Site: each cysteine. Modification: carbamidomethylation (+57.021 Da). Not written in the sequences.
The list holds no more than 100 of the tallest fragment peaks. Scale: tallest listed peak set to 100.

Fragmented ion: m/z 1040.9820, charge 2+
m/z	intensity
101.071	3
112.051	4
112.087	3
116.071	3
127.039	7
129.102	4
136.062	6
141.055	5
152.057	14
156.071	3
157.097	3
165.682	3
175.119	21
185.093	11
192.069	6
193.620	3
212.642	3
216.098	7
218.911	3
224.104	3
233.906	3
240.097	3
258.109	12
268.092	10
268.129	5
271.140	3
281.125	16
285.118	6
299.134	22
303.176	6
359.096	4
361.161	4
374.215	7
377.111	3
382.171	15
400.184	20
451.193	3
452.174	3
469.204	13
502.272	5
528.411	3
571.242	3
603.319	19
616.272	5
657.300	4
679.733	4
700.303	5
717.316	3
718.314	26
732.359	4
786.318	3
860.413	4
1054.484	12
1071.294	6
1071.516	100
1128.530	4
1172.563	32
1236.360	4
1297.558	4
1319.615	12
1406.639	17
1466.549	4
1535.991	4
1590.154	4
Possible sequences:
  SSTPSNTSFTPNQETQAQR (0.99)
Modifications: none; Error: +1.8 ppm; Explained intensity: 62%; Bonds covered: 11 of 18; Observed mass: 2079.949 Da; Order not shown by the fragments: S1-T7, P11-N12
Explained peaks:
ion	m/z
immonium Q	101.071
immonium R-NH3	112.087
int(PS-CO)	157.097
y1+	175.119
int(PS)	185.093
int(NT)	216.098
b3-H2O+	258.109
int(PSN-H2O)	281.125
int(PSN)	299.134
y2+	303.176
y3+	374.215
int(TPSN)	400.184
int(PNQE)	469.204
y4+	502.272
y5+	603.319
y6+	732.359
y7+	860.413
y9-NH3+	1054.484
y9+	1071.516
y10+	1172.563
y11+	1319.615
y12+	1406.639

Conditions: Biological source: Homo sapiens. Conditions of this sample: material: primary macrophages; treatment: influenza A virus infection (H3N2 Udorn); time: 6 h; extract: phosphopeptide enrichment (iron affinity); method: Q Exactive positive DDA top10 HCD, 110 min gradient. Fragmentation mode: HCD.